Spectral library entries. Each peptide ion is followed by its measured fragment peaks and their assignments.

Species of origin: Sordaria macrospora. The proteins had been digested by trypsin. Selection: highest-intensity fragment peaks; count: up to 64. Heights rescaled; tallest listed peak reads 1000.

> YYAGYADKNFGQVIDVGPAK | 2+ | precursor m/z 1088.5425
155.078:50 | 196.801:38 | 204.086:79 | 218.150:44 y2 | 226.118:60 internal-GPA | 244.130:47 internal-DK | 292.128:141 internal-YAG | 297.193:62 y3-H2O |
299.139:305 a2 | 315.202:356 y3 | 327.134:220 b2 | 363.168:45 internal-AGYA | 372.224:1000 y4 | 398.170:84 b3 | 407.159:47 internal-GYAD | 427.198:83 a4 |
455.191:132 b4 | 471.293:788 y5 | 478.190:70 | 526.232:69 | 586.319:438 y6 | 590.262:125 a5 | 618.259:98 b5 | 661.304:62 |
689.297:44 b6 | 690.312:48 | 699.404:222 y7 | 780.424:44 | 798.472:137 y8 | 804.319:84 b7 | 890.459:178 | 902.471:93 |
925.490:80 y18^2 | 925.977:334 | 926.510:63 | 932.428:89 b8 | 983.558:311 y10 | 1007.502:116 | 1017.498:40 | 1029.442:75 b9-NH3 |
1046.464:131 b9 | 1071.520:48 | 1130.622:310 y11 | 1193.529:129 b10 | 1244.664:339 y12 | 1372.753:198 y13 | 1378.618:82 b12 | 1379.621:88 b12 M+1 |
1380.660:44 | 1477.669:37 b13 | 1478.687:112 | 1487.765:240 y14 | 1488.796:279 | 1558.826:206 y15 | 1590.748:37 b14 | 1591.764:98 |
1705.785:205 b15 | 1721.879:57 y16 | 1778.905:43 y17 | 1779.908:84 y17 M+1 | 1805.856:164 | 1849.930:74 y18 | 1861.873:78 b17 | 2159.052:410
Assignment confidence: 0.99

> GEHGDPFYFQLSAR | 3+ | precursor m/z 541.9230
115.087:112 | 116.071:29 | 119.049:46 | 120.081:1000 imm F | 136.075:961 imm Y | 158.092:60 y1-NH3 | 165.102:96 | 175.119:186 y1 |
197.128:41 | 217.133:65 internal-PF-CO | 229.130:44 y2-NH3 | 245.128:39 internal-PF | 246.155:66 y2 | 259.106:26 | 261.159:22 | 276.134:161 internal-FQ |
283.143:130 internal-FY-CO | 292.102:22 | 297.117:25 b6^2 | 299.614:24 | 306.120:38 b3-H2O | 310.114:136 internal-HGD | 311.139:43 internal-FY | 316.160:50 y3-NH3 |
324.130:64 b3 | 333.186:396 y3 | 356.655:89 | 370.652:30 b7^2 | 381.149:45 b4 | 428.257:25 y4-H2O | 429.243:36 y4-NH3 | 446.271:830 y4 |
450.170:23 | 452.184:40 b8^2 | 458.262:57 | 461.138:32 | 478.167:96 b5-H2O | 496.179:380 b5 | 554.232:24 | 556.320:145 y5-H2O |
557.304:263 y5-NH3 | 574.329:882 y5 | 593.230:149 b6 | 598.225:228 | 614.214:46 | 643.242:38 | 659.238:51 | 686.361:70 |
704.373:61 y6-NH3 | 711.262:36 | 712.303:138 a7 | 721.397:913 y6 | 722.278:72 | 740.297:762 b7 | 761.283:31 | 806.305:39 |
867.415:27 | 875.365:133 a8 | 884.460:291 y7 | 885.329:26 | 887.369:43 | 903.361:587 b8 | 1050.436:82 b9 | 1178.466:39
Assignment confidence: 0.99

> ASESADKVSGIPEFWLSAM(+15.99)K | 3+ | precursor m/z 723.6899
159.091:157 imm W | 171.113:48 internal-GI | 196.421:57 | 199.107:463 internal-PE-CO | 217.081:44 internal-SE | 226.119:40 | 227.102:679 internal-PE | 230.150:54 y2-CH4SO |
244.130:49 internal-DK | 270.107:80 b3-H2O | 294.148:130 y2 | 301.186:51 y3-CH4SO | 306.159:50 internal-FW-CO | 334.154:75 internal-FW | 365.185:113 y3 | 374.170:286 internal-PEF |
388.219:226 y4-CH4SO | 446.187:36 b5 | 452.216:498 y4 | 485.307:195 | 501.295:142 | 531.279:61 | 532.257:93 | 558.284:54 |
560.252:79 internal-PEFW | 561.226:76 | 563.276:152 b12-NH3^2 | 565.302:412 y5 | 572.317:54 | 590.313:70 | 600.337:212 | 645.327:181 |
659.339:50 | 671.385:85 | 673.336:127 internal-PEFWL | 687.384:227 y6-CH4SO | 689.298:61 | 703.392:78 | 730.405:49 | 751.379:391 y6 |
758.411:157 | 761.372:50 | 770.369:171 b8-H2O | 788.362:146 | 789.381:60 | 834.452:405 y7-CH4SO | 857.410:57 b9-H2O | 875.408:71 b9 |
887.441:101 | 898.451:681 y7 | 914.426:263 b10-H2O | 932.433:785 b10 | 946.458:125 | 963.489:195 y8-CH4SO | 1009.502:47 | 1017.520:237 a11 |
1027.500:441 y8 | 1045.516:697 b11 | 1060.545:797 y9-CH4SO | 1106.530:40 y9-H2O | 1124.546:1000 y9 | 1272.594:51 | 1381.671:32 y12 | 1419.672:35
Assignment confidence: 0.99

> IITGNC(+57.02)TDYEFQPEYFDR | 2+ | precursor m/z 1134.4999
159.075:13 internal-TG | 175.119:125 y1 | 199.181:126 a2 | 215.139:10 internal-IT | 227.175:72 b2 | 273.120:44 y2-NH3 | 290.146:60 y2 | 332.100:12 internal-GNC(+57.02) |
377.112:10 internal-C(+57.02)TD | 386.203:11 internal-ITGN | 433.150:31 internal-TGNC(+57.02) | 437.214:97 y3 | 499.285:22 b5 | 600.276:126 y4 | 614.190:12 | 642.291:14 b6-NH3 |
649.226:50 | 729.319:23 y5 | 744.346:43 | 795.265:15 | 826.374:1000 y6 | 858.349:13 | 899.388:13 | 936.410:13 y7-H2O |
937.410:84 y7-NH3 | 954.429:184 y7 | 1021.422:11 y16^2 | 1101.499:292 y8 | 1150.487:12 b10-NH3 | 1174.524:11 | 1213.530:14 y9-NH3 | 1230.537:218 y9 |
1375.592:13 y10-H2O | 1393.610:195 y10 | 1508.632:146 y11 | 1609.689:146 y12 | 1661.659:14 | 1769.698:37 y13 | 1770.729:114 | 1883.729:46 y14 |
1939.765:15 | 1940.785:80 y15 | 2041.795:90 y16
Assignment confidence: 0.99